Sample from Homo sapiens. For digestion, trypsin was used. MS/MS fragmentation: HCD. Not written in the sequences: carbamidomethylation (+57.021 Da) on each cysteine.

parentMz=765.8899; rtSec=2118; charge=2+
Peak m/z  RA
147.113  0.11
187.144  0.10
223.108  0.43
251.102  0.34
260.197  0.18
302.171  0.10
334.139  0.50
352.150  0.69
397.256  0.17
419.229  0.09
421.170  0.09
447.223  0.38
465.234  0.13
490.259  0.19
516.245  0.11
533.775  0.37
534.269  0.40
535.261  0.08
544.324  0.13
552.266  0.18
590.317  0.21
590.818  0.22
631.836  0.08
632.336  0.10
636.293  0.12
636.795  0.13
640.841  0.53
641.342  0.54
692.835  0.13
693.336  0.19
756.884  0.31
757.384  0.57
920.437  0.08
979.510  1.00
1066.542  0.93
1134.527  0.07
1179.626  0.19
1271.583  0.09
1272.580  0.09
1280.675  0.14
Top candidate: SYTISPNSHFHIK
ID confidence: 99%
Elemental formula: C70H103N19O20 | Precursor mass error: +1.7 ppm | Source protein: Protocadherin beta-11 (PCDHB11, Q9Y5F2) | Residues: 169-181 | Protein's organism: Homo sapiens | Order taken from the database: S1-Y2, P6-H9
Ions assigned:
y1 147.113
a2 223.108
b2 251.102
y2 260.197
TIS internal 302.171
b3-H2O 334.139
b3 352.150
y3 397.256
b4-H2O 447.223
b4 465.234
y8^2+ 490.259
y9^2+ 533.775
y4 544.324
b5 552.266
y10^2+ 590.317
y10^2+ 13C 590.818
y11-H2O^2+ 631.836
y11-H2O^2+ 13C 632.336
b11^2+ 636.293
b11^2+ 13C 636.795
y11^2+ 640.841
y11^2+ 13C 641.342
b12^2+ 692.835
b12^2+ 13C 693.336
prec-H2O^2+ 756.884
y8 979.510
y9 1066.542
b10 1134.527
y10 1179.626
b11 1271.583
b11 13C 1272.580
y11 1280.675